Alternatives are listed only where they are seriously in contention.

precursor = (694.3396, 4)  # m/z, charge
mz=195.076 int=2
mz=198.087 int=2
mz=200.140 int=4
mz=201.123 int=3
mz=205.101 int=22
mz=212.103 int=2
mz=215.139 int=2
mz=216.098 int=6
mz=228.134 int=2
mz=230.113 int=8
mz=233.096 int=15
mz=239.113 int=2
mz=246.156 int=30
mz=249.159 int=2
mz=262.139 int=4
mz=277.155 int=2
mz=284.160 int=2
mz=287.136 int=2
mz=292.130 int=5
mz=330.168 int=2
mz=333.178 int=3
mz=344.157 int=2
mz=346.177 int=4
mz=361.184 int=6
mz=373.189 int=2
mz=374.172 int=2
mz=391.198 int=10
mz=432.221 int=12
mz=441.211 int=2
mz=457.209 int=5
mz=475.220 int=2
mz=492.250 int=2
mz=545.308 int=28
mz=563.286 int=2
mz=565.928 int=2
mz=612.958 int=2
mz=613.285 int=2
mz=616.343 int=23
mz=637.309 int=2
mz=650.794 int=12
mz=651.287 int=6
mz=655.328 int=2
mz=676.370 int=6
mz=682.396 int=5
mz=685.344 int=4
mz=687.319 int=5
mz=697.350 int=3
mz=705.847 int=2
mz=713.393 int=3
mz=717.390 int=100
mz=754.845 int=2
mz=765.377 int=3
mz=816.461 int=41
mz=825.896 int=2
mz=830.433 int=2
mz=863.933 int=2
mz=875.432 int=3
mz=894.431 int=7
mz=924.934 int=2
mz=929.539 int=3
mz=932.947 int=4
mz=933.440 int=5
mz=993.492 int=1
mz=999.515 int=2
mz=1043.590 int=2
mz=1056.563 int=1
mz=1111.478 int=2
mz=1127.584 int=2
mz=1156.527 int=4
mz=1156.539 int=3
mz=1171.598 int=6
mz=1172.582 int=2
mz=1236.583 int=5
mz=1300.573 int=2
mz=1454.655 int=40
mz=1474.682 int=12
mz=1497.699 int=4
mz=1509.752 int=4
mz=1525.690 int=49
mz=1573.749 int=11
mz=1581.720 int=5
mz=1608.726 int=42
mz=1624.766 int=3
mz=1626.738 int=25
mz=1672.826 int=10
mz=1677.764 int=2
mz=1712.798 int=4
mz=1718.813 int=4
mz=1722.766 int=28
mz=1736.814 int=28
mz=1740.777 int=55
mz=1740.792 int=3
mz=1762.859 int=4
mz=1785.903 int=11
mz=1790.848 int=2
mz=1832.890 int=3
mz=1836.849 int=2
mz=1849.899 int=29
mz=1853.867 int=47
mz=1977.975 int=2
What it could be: none found
Precursor neutral mass: 2773.329 Da

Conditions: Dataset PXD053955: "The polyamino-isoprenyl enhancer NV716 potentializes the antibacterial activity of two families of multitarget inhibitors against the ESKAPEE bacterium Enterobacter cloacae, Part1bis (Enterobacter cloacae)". The biological material was derived from Enterobacter cloacae. Experimental condition: strain: ATCC 23355; material: cell lysate; extract: streptavidin enrichment of click-labelled proteins. Cleavage enzyme: trypsin. Recorded on Q Exactive Plus. The peak lists were processed by MaxQuant, which moves fragments of known charge to their 1+ m/z.